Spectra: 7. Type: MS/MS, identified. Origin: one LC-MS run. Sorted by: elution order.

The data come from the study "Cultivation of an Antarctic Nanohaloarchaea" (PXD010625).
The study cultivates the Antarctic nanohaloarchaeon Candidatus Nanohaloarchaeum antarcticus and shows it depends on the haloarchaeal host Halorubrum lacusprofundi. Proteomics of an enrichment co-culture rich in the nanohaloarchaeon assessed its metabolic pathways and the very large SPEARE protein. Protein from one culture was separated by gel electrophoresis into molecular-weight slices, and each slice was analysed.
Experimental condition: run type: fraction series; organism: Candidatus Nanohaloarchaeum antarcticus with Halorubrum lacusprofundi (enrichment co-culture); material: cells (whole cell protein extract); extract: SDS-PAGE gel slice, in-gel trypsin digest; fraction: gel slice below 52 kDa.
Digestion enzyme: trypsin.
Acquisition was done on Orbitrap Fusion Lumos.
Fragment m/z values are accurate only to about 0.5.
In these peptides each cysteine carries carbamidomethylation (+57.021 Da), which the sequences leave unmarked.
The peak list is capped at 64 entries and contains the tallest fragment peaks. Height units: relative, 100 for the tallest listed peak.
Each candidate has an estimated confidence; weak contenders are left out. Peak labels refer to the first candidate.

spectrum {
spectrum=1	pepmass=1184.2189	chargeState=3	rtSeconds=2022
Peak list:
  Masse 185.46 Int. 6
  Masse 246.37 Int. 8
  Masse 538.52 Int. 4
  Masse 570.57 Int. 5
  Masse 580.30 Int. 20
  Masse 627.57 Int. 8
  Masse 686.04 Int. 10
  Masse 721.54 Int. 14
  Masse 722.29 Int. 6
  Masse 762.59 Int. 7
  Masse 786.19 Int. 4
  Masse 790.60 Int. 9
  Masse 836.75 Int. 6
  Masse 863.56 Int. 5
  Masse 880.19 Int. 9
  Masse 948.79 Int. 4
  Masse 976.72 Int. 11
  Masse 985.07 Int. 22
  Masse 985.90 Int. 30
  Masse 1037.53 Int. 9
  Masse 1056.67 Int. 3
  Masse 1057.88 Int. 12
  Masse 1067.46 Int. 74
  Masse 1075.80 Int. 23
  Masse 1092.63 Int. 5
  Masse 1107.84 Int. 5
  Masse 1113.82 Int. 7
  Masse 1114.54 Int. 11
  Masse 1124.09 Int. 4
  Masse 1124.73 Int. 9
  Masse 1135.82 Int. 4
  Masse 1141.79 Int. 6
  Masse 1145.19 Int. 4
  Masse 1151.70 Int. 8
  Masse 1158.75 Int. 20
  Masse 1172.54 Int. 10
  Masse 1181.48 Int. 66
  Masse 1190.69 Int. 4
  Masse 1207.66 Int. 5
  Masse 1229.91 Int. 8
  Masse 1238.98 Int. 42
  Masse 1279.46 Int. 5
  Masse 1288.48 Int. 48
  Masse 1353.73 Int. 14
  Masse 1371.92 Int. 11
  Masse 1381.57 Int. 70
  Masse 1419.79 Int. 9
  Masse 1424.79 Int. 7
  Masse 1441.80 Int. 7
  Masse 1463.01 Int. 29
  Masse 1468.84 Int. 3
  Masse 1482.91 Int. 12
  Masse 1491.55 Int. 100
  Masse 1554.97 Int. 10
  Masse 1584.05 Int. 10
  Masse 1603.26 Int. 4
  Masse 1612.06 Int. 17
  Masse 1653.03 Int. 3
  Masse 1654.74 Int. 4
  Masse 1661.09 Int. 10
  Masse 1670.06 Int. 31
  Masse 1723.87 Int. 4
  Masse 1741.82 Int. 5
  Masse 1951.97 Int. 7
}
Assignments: y25^2+ = 1491.55, y23^2+ = 1381.57, y20^2+ = 1181.48, y22^2+ = 1288.48, y21^2+ = 1238.98, y29^2+ = 1670.06, y24^2+ = 1463.01, b10 = 1075.80, y17^2+ = 985.07, y9 = 1158.75, y12^2+ = 721.54, y11-17 = 1353.73, y18-18^2+ or b10-18 = 1057.88, b9 = 976.72, y11^2+ = 686.04, y27^2+ = 1584.05, y29-18^2+ = 1661.09, y15^2+ = 880.19, b13 = 1419.79, y26^3+ = 1037.53, b8 = 790.60, y30^3+ = 1151.70, y2 = 246.37, b7 = 627.57, y21-18^2+ = 1229.91, y29^3+ = 1113.82, a8 = 762.59, y12 = 1441.80, y17-17 = 1951.97, y12-17 = 1424.79, a2 = 185.46, y14^2+ = 836.75, y9-17 = 1141.79, b6 = 570.57, y22-18^2+ = 1279.46, y13^2+ = 786.19, b11 = 1190.69, y19^2+ = 1124.09
Top candidate: VIDGGKGYWVDNDYPLSTEAPDFTSREYEAR
Confidence in the match: near certain
Alternatives: none
PTMs: none | Calculated mass: 3549.6325 Da | Bonds covered: 20 of 30

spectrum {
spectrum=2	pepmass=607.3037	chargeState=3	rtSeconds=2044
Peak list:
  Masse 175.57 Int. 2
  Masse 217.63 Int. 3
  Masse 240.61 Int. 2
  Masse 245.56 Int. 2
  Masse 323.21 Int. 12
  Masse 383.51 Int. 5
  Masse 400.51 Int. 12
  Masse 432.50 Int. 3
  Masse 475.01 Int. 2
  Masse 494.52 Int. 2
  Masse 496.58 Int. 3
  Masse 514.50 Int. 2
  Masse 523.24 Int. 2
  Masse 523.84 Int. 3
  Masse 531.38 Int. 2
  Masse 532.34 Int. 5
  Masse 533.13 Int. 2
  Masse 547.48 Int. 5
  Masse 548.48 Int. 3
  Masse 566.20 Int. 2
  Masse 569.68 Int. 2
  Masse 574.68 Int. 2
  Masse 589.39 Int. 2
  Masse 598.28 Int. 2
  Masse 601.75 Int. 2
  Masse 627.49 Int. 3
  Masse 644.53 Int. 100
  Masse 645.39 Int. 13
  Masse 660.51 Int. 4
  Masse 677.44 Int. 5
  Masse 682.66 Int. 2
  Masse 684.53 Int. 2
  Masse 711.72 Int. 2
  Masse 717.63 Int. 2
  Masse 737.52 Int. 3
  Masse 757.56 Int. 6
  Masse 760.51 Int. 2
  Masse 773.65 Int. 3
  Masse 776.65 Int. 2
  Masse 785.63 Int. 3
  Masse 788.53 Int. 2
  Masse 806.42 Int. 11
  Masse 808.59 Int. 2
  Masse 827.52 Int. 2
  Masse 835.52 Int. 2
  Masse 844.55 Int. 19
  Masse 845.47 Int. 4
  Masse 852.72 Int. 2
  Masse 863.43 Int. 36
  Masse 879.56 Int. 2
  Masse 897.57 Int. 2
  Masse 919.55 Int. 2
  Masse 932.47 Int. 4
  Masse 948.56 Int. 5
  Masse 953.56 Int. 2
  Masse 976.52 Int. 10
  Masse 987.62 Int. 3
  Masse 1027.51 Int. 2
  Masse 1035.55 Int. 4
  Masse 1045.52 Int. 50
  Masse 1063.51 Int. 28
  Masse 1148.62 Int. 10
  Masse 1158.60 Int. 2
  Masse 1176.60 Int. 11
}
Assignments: y5 = 644.53, b9-18 = 1045.52, b7 = 863.43, b9 = 1063.51, y7 = 844.55, y5 M+1 = 645.39, y3 = 400.51, b6 = 806.42, b10 = 1176.60, b8 = 976.52, a10 = 1148.62, y6 = 757.56, y4 = 547.48, b9^2+ = 532.34, b5 = 677.44, y5-17 = 627.49, b7^2+ = 432.50, b6-18 = 788.53
Top candidate: ERFDEEGISIPFPQR
Confidence in the match: near certain
Alternatives: none
PTMs: none | Calculated mass: 1818.8901 Da | Bonds covered: 8 of 14

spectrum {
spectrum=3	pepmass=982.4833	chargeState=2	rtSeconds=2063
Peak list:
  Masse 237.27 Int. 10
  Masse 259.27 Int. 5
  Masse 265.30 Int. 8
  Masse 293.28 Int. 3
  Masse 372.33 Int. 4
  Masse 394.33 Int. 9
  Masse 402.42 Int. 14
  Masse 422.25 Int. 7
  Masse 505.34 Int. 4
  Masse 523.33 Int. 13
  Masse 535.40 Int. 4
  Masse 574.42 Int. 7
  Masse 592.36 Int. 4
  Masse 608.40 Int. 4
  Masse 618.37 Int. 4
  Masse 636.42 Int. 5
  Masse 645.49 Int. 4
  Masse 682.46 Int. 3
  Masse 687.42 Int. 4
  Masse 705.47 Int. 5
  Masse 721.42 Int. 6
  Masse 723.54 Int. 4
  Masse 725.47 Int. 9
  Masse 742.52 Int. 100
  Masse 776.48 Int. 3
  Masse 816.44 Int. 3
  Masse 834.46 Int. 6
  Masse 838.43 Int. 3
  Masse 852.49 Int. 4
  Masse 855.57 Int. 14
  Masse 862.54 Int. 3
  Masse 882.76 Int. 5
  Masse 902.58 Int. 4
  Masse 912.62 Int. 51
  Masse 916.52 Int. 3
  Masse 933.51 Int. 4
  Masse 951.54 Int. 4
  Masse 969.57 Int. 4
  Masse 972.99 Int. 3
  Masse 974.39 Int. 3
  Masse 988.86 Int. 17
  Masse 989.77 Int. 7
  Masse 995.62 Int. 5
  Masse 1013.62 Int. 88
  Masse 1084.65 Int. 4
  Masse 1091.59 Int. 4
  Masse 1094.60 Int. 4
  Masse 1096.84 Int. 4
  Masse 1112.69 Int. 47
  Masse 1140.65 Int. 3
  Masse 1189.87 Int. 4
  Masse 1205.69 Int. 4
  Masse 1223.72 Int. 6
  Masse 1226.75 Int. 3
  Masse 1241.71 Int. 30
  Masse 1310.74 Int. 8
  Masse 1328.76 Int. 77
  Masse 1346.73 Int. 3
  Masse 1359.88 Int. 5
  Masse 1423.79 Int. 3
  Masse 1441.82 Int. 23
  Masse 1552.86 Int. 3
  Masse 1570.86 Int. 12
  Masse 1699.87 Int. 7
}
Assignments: y7 = 742.52, y10 = 1013.62, y13 = 1328.76, y9 = 912.62, y11 = 1112.69, y12 = 1241.71, y14 = 1441.82, y3 = 402.42, y8 = 855.57, b4 = 523.33, y15 = 1570.86, a2 = 237.27, y7-17 = 725.47, b3 = 394.33, b2 = 265.30, y13-18 = 1310.74, y16 = 1699.87, y5 = 574.42, y12-18 = 1223.72, b7-18 = 834.46, y14^2+ = 721.42, b5 = 636.42, y10-18 = 995.62, b6-18 = 705.47, b8 = 951.54, b7 = 852.49, b8-18 = 933.51, b5-18 = 618.37, b4-18 = 505.34, a5 = 608.40, b6 = 723.54, b11-17 = 1205.69, y6 = 645.49, b10-18 = 1091.59, y11-18 = 1094.60, y14-18 = 1423.79, y15-18 = 1552.86
Top candidate: TYEELSEVTGLPAGDLNR
Confidence in the match: near certain
Alternatives: none
PTMs: none | Calculated mass: 1962.9535 Da | Bonds covered: 13 of 17

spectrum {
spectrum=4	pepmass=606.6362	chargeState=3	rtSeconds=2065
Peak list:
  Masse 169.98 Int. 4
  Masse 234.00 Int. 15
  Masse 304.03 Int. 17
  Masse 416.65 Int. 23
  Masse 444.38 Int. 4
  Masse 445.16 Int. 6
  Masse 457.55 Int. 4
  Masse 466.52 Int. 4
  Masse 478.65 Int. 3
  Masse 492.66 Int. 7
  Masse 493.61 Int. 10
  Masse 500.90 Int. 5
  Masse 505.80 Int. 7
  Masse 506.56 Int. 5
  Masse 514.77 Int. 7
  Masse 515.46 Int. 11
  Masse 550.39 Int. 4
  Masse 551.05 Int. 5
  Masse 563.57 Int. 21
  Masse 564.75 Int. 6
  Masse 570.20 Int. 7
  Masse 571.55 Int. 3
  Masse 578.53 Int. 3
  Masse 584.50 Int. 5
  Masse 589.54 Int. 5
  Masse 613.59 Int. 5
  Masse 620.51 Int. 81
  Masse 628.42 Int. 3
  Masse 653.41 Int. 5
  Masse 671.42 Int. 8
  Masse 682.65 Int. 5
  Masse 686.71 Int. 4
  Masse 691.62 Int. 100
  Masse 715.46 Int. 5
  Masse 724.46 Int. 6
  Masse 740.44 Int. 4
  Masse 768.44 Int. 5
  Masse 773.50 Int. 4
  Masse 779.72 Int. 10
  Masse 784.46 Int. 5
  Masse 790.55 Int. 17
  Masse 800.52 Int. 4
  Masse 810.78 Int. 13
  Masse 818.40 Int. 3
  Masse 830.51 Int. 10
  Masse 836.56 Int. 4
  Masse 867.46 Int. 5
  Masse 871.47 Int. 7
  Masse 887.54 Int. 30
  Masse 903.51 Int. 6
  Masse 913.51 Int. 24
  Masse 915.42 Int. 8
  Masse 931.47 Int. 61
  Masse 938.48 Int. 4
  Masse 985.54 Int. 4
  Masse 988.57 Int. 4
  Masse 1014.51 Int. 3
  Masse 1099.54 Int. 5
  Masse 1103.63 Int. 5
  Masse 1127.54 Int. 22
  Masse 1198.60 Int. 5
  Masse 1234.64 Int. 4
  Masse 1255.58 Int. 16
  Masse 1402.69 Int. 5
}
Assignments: y7 = 691.62, y6 = 620.51, b8 = 931.47, y9 = 887.54, b8-18 = 913.51, y4 = 416.65, b10 = 1127.54, y5 = 563.57, y8 = 790.55, b12 = 1255.58, b7 = 830.51, y15^2+ = 779.72, y5 M+1 = 564.75, b11 = 1198.60, b5 = 584.50, y11 = 1103.63, b6 = 715.46, b13 = 1402.69, y10 = 988.57, y13^2+ = 686.71, y12 = 1234.64, b8^2+ = 466.52, y9^2+ = 444.38, b12^2+ = 628.42
Top candidate: FIGEHMDTPVAGFIAGR
Confidence in the match: near certain
Alternatives: none
PTMs: none | Calculated mass: 1816.8930 Da | Bonds covered: 11 of 16

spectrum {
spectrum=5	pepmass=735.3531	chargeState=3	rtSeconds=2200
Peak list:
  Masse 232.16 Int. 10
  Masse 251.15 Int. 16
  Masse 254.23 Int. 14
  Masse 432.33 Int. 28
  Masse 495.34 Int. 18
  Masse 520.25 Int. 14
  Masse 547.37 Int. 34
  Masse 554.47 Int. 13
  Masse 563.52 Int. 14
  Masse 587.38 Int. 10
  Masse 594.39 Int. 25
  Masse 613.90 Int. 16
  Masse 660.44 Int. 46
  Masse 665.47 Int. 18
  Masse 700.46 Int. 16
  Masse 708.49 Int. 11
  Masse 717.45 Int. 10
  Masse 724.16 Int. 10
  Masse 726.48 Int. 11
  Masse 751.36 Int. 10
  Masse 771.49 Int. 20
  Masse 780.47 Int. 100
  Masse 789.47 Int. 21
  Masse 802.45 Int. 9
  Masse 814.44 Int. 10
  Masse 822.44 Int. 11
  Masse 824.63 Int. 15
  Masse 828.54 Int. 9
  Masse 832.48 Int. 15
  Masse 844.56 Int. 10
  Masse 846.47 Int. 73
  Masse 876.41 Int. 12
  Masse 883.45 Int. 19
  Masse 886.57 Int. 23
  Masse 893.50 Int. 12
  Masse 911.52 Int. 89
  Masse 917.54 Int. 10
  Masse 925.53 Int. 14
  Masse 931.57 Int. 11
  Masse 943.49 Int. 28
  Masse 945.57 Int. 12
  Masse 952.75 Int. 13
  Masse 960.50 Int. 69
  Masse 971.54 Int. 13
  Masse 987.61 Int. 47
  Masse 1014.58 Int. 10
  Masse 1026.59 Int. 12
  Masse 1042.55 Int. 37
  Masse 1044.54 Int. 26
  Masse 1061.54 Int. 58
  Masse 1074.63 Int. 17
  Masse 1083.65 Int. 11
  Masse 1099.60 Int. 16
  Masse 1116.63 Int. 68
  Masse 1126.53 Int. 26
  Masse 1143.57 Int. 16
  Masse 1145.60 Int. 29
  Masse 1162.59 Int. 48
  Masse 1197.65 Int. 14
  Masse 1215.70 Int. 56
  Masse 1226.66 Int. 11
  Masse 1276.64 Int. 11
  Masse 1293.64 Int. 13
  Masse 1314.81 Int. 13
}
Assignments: b7 = 780.47, b8 = 911.52, y8 = 846.47, y9 = 960.50, y10 = 1061.54, y11 = 1162.59, y6 = 660.44, b9 = 1042.55, y5 = 547.37, y11-17 = 1145.60, y4 = 432.33, y9-17 = 943.49, y10-17 = 1044.54, b5 = 594.39, y7 = 789.47, y7-18 = 771.49, b4 = 495.34, b6 = 665.47, b2 = 251.15, b10 = 1143.57, b11-18^2+ = 613.90, b10-18^2+ = 563.52, y12 = 1293.64, b8-18 = 893.50, b11-18 = 1226.66, b13^2+ = 708.49, y12-17 = 1276.64, a9 = 1014.58, y2 = 232.16
Top candidate: HLMLVADMMTTNGEIDSIGR
Confidence in the match: near certain
Alternatives: none
PTMs: none | Calculated mass: 2203.0435 Da | Bonds covered: 15 of 19

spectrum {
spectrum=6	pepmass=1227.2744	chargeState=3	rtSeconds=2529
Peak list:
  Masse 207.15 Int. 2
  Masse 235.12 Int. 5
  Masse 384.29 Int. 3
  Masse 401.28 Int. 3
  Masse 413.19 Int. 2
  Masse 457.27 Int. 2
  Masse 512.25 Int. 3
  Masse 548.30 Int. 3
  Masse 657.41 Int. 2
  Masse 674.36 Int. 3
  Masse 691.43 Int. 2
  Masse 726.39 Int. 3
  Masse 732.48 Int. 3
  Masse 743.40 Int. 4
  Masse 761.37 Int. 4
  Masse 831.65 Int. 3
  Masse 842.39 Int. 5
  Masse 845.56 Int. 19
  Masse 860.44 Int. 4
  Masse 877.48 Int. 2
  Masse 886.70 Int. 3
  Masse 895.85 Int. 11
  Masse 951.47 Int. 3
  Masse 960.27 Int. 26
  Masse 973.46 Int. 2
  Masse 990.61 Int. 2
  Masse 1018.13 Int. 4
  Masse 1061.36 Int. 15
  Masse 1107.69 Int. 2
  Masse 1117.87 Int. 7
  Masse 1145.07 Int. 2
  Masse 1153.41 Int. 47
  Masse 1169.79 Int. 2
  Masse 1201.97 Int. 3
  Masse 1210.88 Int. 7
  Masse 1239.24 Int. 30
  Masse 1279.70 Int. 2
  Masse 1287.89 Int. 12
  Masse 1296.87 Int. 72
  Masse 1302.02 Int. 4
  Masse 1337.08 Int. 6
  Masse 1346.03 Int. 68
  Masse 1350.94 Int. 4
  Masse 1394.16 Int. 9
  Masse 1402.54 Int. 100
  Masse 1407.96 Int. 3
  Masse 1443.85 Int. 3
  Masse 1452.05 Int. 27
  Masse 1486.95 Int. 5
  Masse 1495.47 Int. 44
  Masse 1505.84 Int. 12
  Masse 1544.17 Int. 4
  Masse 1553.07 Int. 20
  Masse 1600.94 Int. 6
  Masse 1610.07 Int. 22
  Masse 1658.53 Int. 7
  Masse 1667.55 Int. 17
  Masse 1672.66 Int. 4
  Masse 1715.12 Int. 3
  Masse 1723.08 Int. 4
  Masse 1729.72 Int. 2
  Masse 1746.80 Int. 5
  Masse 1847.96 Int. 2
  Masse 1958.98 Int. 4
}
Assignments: y25^2+ = 1402.54, y24^2+ = 1346.03, y20^2+ = 1153.41, y27^2+ = 1495.47, y22^2+ = 1239.24, y26^2+ = 1452.05, y16^2+ = 960.27, y29^2+ = 1610.07, y28^2+ = 1553.07, y7 = 845.56, y18^2+ = 1061.36, y13 = 1505.84, y15^2+ = 895.85, y25-17^2+ = 1394.16, y19^2+ = 1117.87, y21^2+ = 1210.88, y29-18^2+ = 1600.94, b2 = 235.12, b8-17 = 860.44, b7-17 = 761.37, y14^2+ = 831.65, y3 = 401.28, b6-17 = 674.36, y3-17 = 384.29, y4 = 548.30, y6 = 732.48, b9 = 990.61, y9 = 1107.69, b9-17 = 973.46, a2 = 207.15, b6 = 691.43, b8 = 877.48
Top candidate: YALNNDSVLVNGDAISDEQRPIGMFDILAFPER
Confidence in the match: near certain
Alternatives: none
PTMs: none | Calculated mass: 3678.7988 Da | Bonds covered: 21 of 32

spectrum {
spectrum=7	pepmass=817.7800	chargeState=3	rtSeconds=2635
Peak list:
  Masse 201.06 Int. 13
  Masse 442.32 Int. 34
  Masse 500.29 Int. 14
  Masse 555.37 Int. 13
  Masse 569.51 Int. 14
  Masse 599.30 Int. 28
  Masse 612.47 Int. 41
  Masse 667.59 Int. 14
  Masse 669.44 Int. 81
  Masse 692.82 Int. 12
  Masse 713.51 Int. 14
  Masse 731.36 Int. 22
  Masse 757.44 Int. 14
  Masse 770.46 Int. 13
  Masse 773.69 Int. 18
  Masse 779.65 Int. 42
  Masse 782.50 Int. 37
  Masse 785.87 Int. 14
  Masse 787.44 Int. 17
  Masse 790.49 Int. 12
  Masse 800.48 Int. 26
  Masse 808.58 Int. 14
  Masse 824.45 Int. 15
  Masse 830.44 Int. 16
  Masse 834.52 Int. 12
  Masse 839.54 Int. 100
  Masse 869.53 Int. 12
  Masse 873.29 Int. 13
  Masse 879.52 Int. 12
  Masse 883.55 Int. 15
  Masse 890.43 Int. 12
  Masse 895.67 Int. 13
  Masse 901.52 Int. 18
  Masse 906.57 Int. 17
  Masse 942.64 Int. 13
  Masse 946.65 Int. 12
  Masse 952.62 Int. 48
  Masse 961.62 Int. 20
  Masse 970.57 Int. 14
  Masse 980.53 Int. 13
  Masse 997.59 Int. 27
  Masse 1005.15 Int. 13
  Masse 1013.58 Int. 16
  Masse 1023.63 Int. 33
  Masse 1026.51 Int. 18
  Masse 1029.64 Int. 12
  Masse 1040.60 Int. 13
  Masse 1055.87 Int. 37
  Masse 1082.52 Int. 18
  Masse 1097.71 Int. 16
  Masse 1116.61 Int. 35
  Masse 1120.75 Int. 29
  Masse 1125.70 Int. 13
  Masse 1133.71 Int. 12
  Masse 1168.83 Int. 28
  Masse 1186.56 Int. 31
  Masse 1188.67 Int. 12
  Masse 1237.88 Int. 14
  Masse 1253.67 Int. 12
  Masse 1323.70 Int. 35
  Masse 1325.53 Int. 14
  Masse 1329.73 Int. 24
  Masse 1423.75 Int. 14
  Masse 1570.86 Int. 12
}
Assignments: y9 = 839.54, y7 = 669.44, y10 = 952.62, y6 = 612.47, y8 = 782.50, y4 = 442.32, y11 = 1023.63, b6 = 599.30, b14 = 1329.73, b11-18 = 1026.51, b8 = 787.44, y19^2+ = 883.55, y13 = 1237.88, b5 = 500.29, b2 = 201.06, y5 = 555.37
Top candidate: EAMPAVSTGSLGLDVALGIGGLPLGR
Confidence in the match: near certain
Alternatives: none
PTMs: none | Calculated mass: 2450.3203 Da | Bonds covered: 15 of 25